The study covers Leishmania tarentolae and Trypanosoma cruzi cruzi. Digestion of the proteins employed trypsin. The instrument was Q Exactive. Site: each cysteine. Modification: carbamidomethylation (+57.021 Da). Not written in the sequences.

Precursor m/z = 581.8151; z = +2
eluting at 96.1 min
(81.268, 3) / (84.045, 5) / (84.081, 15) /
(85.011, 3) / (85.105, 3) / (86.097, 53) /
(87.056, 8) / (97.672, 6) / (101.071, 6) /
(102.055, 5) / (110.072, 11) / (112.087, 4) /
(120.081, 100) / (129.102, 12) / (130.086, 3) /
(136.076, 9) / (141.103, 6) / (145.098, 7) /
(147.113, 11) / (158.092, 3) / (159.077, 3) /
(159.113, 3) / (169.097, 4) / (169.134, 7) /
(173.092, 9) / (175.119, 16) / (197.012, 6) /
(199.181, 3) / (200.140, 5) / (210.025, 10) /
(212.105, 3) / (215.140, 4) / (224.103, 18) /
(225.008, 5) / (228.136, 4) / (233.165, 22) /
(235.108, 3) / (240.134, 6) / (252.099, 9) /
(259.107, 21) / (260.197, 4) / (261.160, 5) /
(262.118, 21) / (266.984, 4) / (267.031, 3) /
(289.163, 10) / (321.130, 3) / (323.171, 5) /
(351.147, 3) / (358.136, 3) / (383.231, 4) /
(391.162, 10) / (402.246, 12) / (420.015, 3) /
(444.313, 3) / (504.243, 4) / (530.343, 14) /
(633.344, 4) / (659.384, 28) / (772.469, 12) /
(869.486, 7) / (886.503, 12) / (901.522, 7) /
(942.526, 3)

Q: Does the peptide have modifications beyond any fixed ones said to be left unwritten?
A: Yes, modified as follows: acetylation on the N-terminus.

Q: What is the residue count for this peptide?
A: Length: 9 residues.

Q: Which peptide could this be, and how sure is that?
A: [Acetyl]-SFNLEKLNR (high)

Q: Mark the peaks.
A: [(175.119, "y1"), (289.163, "y2"), (402.246, "y3"), (530.343, "y4"), (659.384, "y5"), (772.469, "y6"), (886.503, "y7"), (391.162, "b3"), (504.243, "b4"), (158.092, "y1-NH3"), (869.486, "y7-NH3"), (259.107, "b2-H2O"), (102.055, "a1"), (200.140, "int(NL-CO)"), (228.136, "int(NL)"), (262.118, "int(FN)"), (84.045, "immonium E-H2O"), (84.081, "immonium K-NH3"), (86.097, "immonium L/I"), (87.056, "immonium N"), (112.087, "immonium R-NH3"), (120.081, "immonium F")]